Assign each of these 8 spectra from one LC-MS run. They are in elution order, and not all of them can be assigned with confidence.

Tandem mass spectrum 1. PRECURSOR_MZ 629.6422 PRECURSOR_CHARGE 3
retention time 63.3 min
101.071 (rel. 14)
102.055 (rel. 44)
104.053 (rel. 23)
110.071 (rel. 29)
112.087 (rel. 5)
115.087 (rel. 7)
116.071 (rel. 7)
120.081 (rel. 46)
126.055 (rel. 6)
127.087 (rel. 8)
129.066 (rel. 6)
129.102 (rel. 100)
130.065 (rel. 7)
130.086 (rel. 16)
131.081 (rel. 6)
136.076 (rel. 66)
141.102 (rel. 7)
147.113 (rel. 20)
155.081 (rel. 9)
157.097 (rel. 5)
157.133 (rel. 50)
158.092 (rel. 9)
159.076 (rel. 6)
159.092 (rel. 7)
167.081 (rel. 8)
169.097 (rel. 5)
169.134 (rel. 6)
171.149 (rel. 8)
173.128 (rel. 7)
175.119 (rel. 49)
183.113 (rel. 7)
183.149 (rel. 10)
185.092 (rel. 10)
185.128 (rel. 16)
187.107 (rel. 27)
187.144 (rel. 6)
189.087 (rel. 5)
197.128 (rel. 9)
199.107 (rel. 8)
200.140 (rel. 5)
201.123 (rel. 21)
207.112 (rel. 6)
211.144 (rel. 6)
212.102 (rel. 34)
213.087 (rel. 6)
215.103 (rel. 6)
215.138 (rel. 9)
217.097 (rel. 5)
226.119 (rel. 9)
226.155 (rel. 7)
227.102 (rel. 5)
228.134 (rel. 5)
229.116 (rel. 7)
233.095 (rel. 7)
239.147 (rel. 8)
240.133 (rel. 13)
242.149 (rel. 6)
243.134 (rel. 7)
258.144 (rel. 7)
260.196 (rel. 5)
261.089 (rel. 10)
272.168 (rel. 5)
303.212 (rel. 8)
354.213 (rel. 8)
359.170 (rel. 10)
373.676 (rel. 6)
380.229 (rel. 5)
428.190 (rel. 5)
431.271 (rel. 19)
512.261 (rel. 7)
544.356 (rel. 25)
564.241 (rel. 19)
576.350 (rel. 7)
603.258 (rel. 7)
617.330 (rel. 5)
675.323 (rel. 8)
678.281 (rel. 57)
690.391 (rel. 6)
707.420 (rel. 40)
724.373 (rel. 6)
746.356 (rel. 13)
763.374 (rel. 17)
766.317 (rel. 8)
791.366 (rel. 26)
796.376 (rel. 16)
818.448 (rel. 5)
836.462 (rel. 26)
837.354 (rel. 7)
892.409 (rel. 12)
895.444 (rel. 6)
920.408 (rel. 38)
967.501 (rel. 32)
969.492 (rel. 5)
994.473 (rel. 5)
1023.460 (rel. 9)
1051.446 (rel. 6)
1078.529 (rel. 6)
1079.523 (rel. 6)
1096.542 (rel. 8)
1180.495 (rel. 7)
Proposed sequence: ERYDNLEMEYLQKR, 0.99
Explained peaks: {"y1": 175.119, "y2": 303.212, "y3": 431.271, "y4": 544.356, "y5": 707.420, "y5 2+": 354.213, "y6": 836.462, "y7": 967.501, "y8": 1096.542, "b4": 564.241, "b5": 678.281, "b6": 791.366, "b7": 920.408, "b8": 1051.446, "b9": 1180.495, "y1-NH3": 158.092, "y5-NH3": 690.391, "y6-H2O": 818.448, "y8-H2O": 1078.529, "y8-NH3": 1079.523, "a1": 102.055, "a6": 763.374, "a7": 892.409, "a8": 1023.460, "immonium Q": 101.071, "immonium M": 104.053, "immonium R-NH3": 112.087, "immonium Y": 136.076}

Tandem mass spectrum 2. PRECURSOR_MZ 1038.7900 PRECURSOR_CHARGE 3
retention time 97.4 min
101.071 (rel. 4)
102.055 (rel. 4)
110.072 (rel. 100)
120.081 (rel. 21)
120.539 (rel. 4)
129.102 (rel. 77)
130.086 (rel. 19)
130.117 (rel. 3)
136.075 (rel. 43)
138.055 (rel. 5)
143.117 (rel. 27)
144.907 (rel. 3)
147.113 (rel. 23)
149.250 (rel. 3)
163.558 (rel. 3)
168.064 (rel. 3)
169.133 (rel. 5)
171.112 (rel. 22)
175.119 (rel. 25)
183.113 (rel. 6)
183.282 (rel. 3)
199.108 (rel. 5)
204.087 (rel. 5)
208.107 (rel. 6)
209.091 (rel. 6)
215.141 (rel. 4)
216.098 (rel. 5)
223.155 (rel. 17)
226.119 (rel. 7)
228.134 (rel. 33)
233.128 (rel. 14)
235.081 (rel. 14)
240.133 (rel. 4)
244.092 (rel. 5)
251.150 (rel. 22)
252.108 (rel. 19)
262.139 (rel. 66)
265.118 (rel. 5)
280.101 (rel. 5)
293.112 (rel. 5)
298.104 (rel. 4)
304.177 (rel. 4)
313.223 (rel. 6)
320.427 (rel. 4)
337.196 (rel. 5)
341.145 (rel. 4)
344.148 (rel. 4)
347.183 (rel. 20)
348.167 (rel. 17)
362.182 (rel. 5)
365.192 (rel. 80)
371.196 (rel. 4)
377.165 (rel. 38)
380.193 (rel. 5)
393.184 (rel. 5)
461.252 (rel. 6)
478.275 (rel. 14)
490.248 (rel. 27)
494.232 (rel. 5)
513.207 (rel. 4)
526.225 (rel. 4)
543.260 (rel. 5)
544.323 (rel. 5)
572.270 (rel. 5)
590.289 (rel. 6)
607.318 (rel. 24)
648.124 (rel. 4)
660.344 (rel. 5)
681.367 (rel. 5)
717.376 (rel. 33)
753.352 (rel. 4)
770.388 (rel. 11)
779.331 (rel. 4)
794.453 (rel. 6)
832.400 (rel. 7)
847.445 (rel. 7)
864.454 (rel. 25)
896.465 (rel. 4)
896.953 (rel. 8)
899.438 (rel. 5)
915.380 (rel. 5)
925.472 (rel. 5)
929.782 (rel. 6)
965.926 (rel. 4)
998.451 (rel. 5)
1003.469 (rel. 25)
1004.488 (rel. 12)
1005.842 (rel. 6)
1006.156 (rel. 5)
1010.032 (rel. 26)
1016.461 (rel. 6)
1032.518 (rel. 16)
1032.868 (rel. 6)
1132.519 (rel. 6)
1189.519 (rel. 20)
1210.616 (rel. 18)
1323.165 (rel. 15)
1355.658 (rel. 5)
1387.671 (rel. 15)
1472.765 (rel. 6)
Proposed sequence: INHLEYEDQYKDDNFGEGNDGGILDDK picked at isotope +1, 0.35; else INHLEYEDQYKDDN(deam)FGEGNDGGILDDK, 0.30; else INHLEYEDQ(deam)YKDDNFGEGNDGGILDDK, 0.20
Explained peaks, taking the likeliest candidate: {"y1": 147.113, "y2": 262.139, "y3": 377.165, "y4": 490.248, "y6": 660.344, "y7": 717.376, "y8": 832.400, "y10": 1003.469, "y11": 1132.519, "y12": 1189.519, "b2": 228.134, "b3": 365.192, "b4": 478.275, "b5": 607.318, "b6": 770.388, "b7": 899.438, "y1-H2O": 129.102, "y1-NH3": 130.086, "b3-H2O": 347.183, "b3-NH3": 348.167, "b4-NH3": 461.252, "b5-NH3": 590.289, "b6-NH3": 753.352, "a3": 337.196, "GI-CO internal": 143.117, "GI internal": 171.112, "DQ-CO internal": 216.098, "HL-CO internal": 223.155, "DQ internal": 244.092, "HL internal": 251.150, "NH internal": 252.108, "EY-CO internal": 265.118, "EY internal": 293.112, "HLE-H2O internal": 362.182, "HLE internal": 380.193, "NHLE internal": 494.232, "immonium Q": 101.071, "immonium E": 102.055, "immonium H": 110.072, "immonium F": 120.081, "immonium Y": 136.075}

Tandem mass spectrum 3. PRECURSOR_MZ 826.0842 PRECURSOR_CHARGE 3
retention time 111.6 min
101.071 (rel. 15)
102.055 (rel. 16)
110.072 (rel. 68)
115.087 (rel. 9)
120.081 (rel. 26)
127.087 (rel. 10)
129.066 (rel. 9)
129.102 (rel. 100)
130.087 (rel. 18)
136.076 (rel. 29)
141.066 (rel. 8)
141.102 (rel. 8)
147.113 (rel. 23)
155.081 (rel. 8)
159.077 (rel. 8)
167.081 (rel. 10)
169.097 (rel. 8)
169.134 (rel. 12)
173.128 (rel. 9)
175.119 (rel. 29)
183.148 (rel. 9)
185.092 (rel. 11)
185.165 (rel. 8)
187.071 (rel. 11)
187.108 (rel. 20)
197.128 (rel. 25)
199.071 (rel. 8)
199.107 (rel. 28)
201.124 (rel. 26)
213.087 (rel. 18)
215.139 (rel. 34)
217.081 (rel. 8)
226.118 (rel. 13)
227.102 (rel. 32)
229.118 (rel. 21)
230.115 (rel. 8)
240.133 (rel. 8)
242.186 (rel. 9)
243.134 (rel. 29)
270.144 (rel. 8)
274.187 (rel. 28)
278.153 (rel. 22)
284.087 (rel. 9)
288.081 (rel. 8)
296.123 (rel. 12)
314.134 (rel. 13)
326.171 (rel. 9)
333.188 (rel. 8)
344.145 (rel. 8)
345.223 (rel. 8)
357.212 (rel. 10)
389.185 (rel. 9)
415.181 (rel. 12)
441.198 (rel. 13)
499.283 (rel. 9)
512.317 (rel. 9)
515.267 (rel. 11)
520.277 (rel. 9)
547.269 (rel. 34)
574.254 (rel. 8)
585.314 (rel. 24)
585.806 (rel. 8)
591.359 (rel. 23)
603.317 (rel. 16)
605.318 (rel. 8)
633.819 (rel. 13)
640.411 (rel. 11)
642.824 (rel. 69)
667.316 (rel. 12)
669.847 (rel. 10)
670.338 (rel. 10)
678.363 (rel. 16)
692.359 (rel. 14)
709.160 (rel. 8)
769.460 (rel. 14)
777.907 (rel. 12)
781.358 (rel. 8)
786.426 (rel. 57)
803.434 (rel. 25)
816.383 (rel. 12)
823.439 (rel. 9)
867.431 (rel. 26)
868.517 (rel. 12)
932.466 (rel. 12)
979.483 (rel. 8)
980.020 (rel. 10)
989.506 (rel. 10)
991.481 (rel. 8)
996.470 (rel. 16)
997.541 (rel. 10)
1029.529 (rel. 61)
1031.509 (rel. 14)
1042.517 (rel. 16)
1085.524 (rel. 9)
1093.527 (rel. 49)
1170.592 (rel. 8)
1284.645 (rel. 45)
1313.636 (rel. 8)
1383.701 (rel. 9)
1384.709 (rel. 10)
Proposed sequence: LELRKEVEGDDVPESIM(ox)LEMK, 0.99
Explained peaks: {"y1": 147.113, "y2": 278.153, "y4": 520.277, "y5": 667.316, "y7": 867.431, "y8": 996.470, "y9": 1093.527, "y9 2+": 547.269, "b2": 243.134, "b4": 512.317, "b5": 640.411, "b6": 769.460, "b7": 868.517, "b8 2+": 499.283, "b10 2+": 585.314, "b11": 1284.645, "b11 2+": 642.824, "b12": 1383.701, "b12 2+": 692.359, "y1-H2O": 129.102, "y1-NH3": 130.087, "y3-H2O": 389.185, "y5-CH4SO": 603.317, "y7-CH4SO": 803.434, "y9-CH4SO": 1029.529, "y9-CH4SO 2+": 515.267, "b11-H2O 2+": 633.819, "a2": 215.139, "GDD internal": 288.081, "PES-H2O internal": 296.123, "PES internal": 314.134, "VPE internal": 326.171, "KEV internal": 357.212, "EVEG internal": 415.181, "DVPE internal": 441.198, "PESIM(ox) internal": 574.254, "immonium E": 102.055, "b12 isotope": 1384.709}

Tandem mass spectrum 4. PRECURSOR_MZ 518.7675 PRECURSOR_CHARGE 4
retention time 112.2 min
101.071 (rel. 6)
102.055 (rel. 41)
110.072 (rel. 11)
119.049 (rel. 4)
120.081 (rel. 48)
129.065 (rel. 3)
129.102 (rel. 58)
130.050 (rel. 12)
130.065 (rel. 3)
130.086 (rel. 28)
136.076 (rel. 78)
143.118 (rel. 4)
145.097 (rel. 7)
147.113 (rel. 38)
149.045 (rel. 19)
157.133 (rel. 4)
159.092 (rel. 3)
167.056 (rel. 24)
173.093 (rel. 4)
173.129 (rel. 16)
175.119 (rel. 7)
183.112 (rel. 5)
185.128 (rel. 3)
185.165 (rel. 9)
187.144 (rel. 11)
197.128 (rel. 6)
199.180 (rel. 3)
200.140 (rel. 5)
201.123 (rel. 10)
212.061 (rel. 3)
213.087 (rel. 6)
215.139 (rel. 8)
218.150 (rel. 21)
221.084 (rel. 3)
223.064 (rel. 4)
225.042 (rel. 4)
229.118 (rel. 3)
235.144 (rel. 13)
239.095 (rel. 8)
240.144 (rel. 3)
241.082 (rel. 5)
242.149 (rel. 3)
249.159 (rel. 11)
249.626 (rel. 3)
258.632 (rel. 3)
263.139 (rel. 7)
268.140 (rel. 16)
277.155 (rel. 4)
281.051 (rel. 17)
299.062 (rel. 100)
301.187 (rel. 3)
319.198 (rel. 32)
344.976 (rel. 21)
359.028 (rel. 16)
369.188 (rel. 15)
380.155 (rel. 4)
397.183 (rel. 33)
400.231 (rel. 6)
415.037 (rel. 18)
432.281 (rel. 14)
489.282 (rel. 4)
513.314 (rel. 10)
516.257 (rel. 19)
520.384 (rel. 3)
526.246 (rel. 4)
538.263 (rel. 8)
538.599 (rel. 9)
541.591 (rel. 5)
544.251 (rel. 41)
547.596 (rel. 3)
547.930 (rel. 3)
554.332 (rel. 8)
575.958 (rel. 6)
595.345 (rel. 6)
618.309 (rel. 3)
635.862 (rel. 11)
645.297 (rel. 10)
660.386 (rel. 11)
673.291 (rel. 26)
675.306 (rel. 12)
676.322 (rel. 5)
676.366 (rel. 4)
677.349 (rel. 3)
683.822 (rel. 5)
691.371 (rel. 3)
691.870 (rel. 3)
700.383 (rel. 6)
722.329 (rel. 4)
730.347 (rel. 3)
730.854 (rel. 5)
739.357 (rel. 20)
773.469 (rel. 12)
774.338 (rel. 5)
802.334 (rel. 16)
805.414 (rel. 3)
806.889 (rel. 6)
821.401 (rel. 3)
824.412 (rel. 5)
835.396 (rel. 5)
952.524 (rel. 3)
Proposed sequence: (pyro)-QREFEEYIRDKYITAK, 0.99
Explained peaks: {"y1": 147.113, "y2": 218.150, "y3": 319.198, "y4": 432.281, "y5": 595.345, "y9 2+": 554.332, "y10 2+": 635.862, "y11 2+": 700.383, "b2": 268.140, "b3": 397.183, "b4": 544.251, "b5": 673.291, "b6": 802.334, "b10 2+": 675.306, "b11 2+": 739.357, "b12 3+": 547.596, "y1-H2O": 129.102, "y1-NH3": 130.086, "y2-H2O": 200.140, "y2-NH3": 201.123, "y3-H2O": 301.187, "y11-H2O 2+": 691.371, "y11-NH3 2+": 691.870, "b3-NH3": 380.155, "b4-H2O": 526.246, "b11-H2O 2+": 730.347, "a2": 240.144, "a3": 369.188, "a4": 516.257, "a5": 645.297, "a6": 774.338, "TA-CO internal": 145.097, "TA internal": 173.093, "IT-CO internal": 187.144, "IT-H2O internal": 197.128, "IT internal": 215.139, "YI-CO internal": 249.159, "YI internal": 277.155, "RDK internal": 400.231, "IRDK internal": 513.314, "immonium Q": 101.071, "immonium E": 102.055, "immonium F": 120.081, "immonium Y": 136.076, "b12 3+ isotope": 547.930, "b11-H2O 2+ isotope": 730.854}

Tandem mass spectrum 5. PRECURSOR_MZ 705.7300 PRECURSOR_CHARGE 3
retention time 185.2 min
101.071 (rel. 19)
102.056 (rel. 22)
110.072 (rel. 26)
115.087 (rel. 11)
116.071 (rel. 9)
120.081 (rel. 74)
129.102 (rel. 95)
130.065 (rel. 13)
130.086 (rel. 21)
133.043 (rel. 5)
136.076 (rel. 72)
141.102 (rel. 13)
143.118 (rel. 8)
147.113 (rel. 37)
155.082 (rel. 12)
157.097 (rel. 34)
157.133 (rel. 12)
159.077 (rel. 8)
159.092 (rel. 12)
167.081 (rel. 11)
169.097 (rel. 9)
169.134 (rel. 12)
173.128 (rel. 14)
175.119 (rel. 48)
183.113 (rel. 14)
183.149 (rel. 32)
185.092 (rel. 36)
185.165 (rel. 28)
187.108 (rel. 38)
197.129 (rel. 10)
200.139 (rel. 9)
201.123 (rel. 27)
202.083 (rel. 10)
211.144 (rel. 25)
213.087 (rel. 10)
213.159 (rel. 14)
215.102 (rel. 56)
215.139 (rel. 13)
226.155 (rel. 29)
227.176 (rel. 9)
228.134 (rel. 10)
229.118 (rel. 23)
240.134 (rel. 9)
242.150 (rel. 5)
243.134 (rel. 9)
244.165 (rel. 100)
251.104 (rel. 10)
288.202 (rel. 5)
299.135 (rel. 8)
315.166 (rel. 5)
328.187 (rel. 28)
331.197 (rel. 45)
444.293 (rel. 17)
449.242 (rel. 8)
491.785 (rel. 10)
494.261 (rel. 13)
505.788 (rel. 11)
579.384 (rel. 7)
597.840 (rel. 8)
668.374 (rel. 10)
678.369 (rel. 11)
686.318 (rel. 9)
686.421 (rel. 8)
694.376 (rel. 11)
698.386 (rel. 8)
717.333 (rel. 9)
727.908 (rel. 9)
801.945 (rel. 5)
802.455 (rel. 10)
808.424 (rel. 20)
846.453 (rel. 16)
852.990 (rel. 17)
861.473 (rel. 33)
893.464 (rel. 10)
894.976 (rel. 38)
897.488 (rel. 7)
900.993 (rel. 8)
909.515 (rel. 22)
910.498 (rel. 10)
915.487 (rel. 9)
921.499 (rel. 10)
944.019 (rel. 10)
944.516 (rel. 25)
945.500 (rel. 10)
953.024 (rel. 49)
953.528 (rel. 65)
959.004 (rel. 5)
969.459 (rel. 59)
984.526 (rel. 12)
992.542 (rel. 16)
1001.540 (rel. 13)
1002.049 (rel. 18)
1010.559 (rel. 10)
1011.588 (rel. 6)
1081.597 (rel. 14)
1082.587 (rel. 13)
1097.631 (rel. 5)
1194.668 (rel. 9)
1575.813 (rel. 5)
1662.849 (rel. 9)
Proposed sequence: LPSNTLDRLLALNSLYSPK, 0.99
Explained peaks: {"y1": 147.113, "y2": 244.165, "y3": 331.197, "y4": 494.261, "y6": 694.376, "y7": 808.424, "y8": 921.499, "y9": 992.542, "y16 2+": 909.515, "y17 2+": 953.024, "y18 2+": 1001.540, "b2": 211.144, "b8": 897.488, "b8 2+": 449.242, "b9": 1010.559, "b9 2+": 505.788, "b11": 1194.668, "b11 2+": 597.840, "y1-H2O": 129.102, "y1-NH3": 130.086, "y2-H2O": 226.155, "y3-H2O 2+": 157.097, "y16-NH3 2+": 900.993, "y17-H2O 2+": 944.019, "y17-NH3 2+": 944.516, "b15-H2O 2+": 802.455, "a2": 183.149, "PSN internal": 299.135, "LNS internal": 315.166, "immonium Y": 136.076, "y17 2+ isotope": 953.528, "y18 2+ isotope": 1002.049}

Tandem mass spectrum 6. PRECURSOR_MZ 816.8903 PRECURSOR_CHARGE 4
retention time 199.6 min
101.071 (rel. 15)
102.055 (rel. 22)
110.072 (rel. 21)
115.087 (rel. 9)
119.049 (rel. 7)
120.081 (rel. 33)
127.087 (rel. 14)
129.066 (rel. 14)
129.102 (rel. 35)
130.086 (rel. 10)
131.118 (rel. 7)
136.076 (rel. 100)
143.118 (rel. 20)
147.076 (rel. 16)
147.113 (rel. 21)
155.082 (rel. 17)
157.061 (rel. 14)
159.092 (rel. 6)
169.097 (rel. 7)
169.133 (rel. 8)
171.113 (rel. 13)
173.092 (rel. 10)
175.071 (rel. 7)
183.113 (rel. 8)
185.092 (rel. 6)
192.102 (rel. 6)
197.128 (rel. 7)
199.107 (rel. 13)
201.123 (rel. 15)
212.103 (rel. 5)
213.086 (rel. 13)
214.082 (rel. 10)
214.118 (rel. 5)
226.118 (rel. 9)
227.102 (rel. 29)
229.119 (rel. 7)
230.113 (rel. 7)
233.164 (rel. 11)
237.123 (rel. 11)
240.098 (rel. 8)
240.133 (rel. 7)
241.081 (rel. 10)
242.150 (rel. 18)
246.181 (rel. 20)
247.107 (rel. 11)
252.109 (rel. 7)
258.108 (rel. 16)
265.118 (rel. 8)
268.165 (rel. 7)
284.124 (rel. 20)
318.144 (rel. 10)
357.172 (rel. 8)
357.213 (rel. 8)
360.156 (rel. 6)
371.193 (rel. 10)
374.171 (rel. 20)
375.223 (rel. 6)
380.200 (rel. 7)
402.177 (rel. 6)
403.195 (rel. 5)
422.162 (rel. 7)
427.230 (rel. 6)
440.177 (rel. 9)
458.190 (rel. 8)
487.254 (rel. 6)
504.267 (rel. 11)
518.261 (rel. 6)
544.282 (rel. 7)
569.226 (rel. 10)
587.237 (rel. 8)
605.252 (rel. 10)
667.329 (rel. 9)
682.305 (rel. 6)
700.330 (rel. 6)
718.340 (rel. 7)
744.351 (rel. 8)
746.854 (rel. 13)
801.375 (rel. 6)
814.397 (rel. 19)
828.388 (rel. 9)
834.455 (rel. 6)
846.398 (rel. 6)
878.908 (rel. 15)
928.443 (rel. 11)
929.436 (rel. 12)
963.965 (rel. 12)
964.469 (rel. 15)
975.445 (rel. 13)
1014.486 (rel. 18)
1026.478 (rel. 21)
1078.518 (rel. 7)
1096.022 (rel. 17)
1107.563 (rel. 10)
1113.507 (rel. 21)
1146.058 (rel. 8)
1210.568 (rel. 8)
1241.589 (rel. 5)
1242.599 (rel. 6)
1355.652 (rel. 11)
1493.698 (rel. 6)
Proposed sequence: SSGPEFLQEVYTAVTYHNKSPDFYEEVK, 0.99
Explained peaks: {"y1": 147.113, "y2": 246.181, "y3": 375.223, "y4": 504.267, "y5": 667.329, "y6": 814.397, "y8": 1026.478, "y9": 1113.507, "y11": 1355.652, "y12 2+": 746.854, "y13 2+": 828.388, "y14 2+": 878.908, "y15 2+": 928.443, "y16 2+": 963.965, "y17 2+": 1014.486, "y18 2+": 1096.022, "b2": 175.071, "b5": 458.190, "b6": 605.252, "b7": 718.340, "b8": 846.398, "b9": 975.445, "y1-H2O": 129.102, "y1-NH3": 130.086, "y3-H2O": 357.213, "b2-H2O": 157.061, "b3-H2O": 214.082, "b5-H2O": 440.177, "b7-H2O": 700.330, "a2": 147.076, "GP-CO internal": 127.087, "AV-CO internal": 143.118, "GP internal": 155.082, "AV internal": 171.113, "TA internal": 173.092, "VT-H2O internal": 183.113, "SP internal": 185.092, "PE-CO internal": 199.107, "VT internal": 201.123, "PD internal": 213.086, "PE internal": 227.102, "EV internal": 229.119, "QE-CO internal": 230.113, "YT-CO internal": 237.123, "QE-H2O internal": 240.098, "LQ internal": 242.150, "YT-H2O internal": 247.107, "HN internal": 252.109, "QE internal": 258.108, "YT internal": 265.118, "GPE internal": 284.124, "PDF internal": 360.156, "LQE internal": 371.193, "PEF internal": 374.171, "TYH internal": 402.177, "NKSP internal": 427.230, "PEFL internal": 487.254, "EFLQ internal": 518.261, "FYEE internal": 569.226, "PEFLQE internal": 744.351, "immonium Q": 101.071, "immonium E": 102.055, "immonium H": 110.072, "immonium F": 120.081, "immonium Y": 136.076, "y16 2+ isotope": 964.469}

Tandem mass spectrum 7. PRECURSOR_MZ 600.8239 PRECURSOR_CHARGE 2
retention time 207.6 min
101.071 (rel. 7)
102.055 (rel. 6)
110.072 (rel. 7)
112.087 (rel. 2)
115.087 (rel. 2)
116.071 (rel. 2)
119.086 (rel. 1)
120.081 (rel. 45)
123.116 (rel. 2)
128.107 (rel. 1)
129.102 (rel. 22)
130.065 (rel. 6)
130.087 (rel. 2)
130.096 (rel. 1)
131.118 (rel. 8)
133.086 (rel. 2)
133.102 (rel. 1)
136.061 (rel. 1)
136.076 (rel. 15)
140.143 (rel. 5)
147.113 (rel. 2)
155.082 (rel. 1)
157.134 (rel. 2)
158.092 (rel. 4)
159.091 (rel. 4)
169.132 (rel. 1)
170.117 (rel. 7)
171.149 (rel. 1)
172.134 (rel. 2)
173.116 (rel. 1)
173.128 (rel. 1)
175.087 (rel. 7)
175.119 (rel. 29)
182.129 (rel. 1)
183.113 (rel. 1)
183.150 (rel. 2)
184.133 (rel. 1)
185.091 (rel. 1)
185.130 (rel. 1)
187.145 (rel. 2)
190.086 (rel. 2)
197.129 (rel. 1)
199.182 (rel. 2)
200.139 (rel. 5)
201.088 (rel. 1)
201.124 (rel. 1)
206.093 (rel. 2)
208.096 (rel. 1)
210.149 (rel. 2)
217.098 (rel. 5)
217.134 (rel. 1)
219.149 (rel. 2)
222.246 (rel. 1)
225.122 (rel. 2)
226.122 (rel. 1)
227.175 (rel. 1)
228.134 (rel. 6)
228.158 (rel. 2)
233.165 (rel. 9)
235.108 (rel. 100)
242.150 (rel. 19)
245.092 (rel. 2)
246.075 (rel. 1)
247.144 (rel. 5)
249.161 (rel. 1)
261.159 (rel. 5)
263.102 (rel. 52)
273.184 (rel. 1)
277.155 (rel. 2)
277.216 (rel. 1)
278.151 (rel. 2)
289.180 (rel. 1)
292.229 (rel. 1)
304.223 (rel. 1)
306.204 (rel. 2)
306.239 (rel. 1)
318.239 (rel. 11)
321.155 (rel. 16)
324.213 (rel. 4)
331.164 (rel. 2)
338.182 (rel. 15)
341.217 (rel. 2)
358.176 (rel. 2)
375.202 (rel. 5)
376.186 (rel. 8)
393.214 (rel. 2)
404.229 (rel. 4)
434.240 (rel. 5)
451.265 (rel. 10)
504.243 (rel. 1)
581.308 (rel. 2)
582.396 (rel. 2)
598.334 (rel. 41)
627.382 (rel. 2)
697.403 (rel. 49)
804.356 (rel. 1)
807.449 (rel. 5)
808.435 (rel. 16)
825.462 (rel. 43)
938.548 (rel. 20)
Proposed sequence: DFLQVFIYR, 0.99
Explained peaks: {"y1": 175.119, "y2": 338.182, "y3": 451.265, "y4": 598.334, "y5": 697.403, "y6": 825.462, "y7": 938.548, "b2": 263.102, "b3": 376.186, "b4": 504.243, "y1-NH3": 158.092, "y2-NH3": 321.155, "y3-NH3": 434.240, "y4-NH3": 581.308, "y6-NH3": 808.435, "b2-H2O": 245.092, "b3-H2O": 358.176, "a2": 235.108, "QV-CO internal": 200.139, "VF-CO internal": 219.149, "QV internal": 228.134, "FL-CO internal": 233.165, "LQ internal": 242.150, "VF internal": 247.144, "IY-CO internal": 249.161, "FL internal": 261.159, "IY internal": 277.155, "LQV internal": 341.217, "QVF internal": 375.202, "immonium Q": 101.071, "immonium R-NH3": 112.087, "immonium F": 120.081, "immonium Y": 136.076}

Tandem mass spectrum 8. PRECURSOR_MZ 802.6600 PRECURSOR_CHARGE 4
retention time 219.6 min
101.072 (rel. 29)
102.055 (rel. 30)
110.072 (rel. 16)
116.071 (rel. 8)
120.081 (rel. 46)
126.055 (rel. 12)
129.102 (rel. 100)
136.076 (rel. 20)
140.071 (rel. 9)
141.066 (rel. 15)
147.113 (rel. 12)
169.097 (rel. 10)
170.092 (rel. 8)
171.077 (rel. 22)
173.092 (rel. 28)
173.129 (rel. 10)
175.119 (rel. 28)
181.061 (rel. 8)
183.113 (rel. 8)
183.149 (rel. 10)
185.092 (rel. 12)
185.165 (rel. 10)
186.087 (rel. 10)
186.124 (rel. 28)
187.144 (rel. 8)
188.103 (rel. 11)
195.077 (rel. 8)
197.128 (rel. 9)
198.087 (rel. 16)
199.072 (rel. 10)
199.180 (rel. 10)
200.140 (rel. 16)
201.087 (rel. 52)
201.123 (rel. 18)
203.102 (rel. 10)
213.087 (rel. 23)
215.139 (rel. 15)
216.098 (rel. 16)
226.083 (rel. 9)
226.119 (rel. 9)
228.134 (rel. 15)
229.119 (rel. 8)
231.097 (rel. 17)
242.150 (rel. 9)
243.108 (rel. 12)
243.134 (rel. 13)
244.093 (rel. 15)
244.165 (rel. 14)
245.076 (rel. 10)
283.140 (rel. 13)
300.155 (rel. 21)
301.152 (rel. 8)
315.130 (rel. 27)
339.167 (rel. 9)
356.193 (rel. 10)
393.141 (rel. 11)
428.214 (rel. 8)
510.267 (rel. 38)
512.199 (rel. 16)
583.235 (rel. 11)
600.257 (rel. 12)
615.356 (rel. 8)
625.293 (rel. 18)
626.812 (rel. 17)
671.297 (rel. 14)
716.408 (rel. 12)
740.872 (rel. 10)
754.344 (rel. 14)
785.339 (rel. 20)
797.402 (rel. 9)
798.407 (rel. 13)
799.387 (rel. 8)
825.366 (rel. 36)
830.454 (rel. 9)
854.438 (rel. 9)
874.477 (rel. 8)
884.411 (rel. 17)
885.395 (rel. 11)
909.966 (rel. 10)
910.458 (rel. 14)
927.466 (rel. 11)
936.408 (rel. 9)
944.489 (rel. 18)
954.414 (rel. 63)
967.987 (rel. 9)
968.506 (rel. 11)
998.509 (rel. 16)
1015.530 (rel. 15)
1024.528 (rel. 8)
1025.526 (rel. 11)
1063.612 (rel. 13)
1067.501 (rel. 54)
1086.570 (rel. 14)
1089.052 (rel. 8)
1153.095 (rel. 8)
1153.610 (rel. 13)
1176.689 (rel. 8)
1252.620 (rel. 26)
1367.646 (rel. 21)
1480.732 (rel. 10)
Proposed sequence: QSTETAANVKELVQNLLDGKIEAEDFTSR picked at isotope +1, 0.90
Explained peaks: {"y1": 175.119, "y4": 510.267, "y5": 625.293, "y6": 754.344, "y7": 825.366, "y8": 954.414, "y9": 1067.501, "y11": 1252.620, "y11 2+": 626.812, "y12": 1367.646, "y13": 1480.732, "y13 2+": 740.872, "y14 2+": 797.402, "y15 2+": 854.438, "y17 2+": 967.987, "y18 2+": 1024.528, "y19 2+": 1089.052, "y20 2+": 1153.095, "b2": 216.098, "y8-H2O": 936.408, "y18-H2O 2+": 1015.530, "b2-H2O": 198.087, "b2-NH3": 199.072, "b6-H2O": 600.257, "b7-H2O": 671.297, "b8-H2O": 785.339, "b9-H2O": 884.411, "b9-NH3": 885.395, "b15-H2O 2+": 798.407, "a1": 101.072, "a2": 188.103, "DGK internal": 301.152, "QNL internal": 356.193, "immonium E": 102.055, "immonium F": 120.081}

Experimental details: The sample was obtained from Homo sapiens. The proteins had been digested by trypsin. Note that fragmentation was by HCD.